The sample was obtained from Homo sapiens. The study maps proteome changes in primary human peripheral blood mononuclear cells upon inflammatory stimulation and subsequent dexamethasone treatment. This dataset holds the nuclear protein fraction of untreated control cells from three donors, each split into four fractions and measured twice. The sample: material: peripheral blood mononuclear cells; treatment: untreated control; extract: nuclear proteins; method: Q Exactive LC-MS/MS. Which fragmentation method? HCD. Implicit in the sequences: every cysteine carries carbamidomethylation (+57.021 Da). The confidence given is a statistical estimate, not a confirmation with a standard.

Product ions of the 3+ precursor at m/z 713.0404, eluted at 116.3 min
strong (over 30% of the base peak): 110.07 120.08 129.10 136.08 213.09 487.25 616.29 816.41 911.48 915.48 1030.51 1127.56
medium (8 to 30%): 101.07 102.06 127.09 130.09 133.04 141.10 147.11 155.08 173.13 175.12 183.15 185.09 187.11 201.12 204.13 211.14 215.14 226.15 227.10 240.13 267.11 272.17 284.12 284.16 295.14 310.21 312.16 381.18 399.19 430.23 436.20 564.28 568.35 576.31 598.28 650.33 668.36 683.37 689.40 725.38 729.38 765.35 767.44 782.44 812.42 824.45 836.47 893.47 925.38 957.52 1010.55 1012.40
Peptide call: VSGPKVDVEVPDVSLEGPEGK, probability 99%
Modifications: none
Molecular formula: C93H153N23O34
Monoisotopic mass: 2136.0950 Da
Explained intensity: 49%
Cleavages seen: 15 of 20
Precursor neutral mass: 2136.099 Da
Stretches of unproven order: V1-S2, G3-V6, P18-E19
Matched peaks: 102.06 -> imm(E); 129.10 -> y1-H2O+; 130.09 -> y1-NH3+; 147.11 -> y1+; 187.11 -> b2+; 204.13 -> y2+; 284.12 -> internal-EGP; 312.16 -> internal-VPD; 399.19 -> internal-PDVS; 430.23 -> y4+; 487.25 -> y5+; 564.28 -> y11++; 568.35 -> b6+; 598.28 -> y6-H2O+; 616.29 -> y6+; 668.36 -> internal-PKVDVE; 683.37 -> b7+; 729.38 -> y7+; 782.44 -> b8+; 816.41 -> y8+; 893.47 -> b9-H2O+; 911.48 -> b9+; 915.48 -> y9+; 1010.55 -> b10+; 1030.51 -> y10+; 1127.56 -> y11+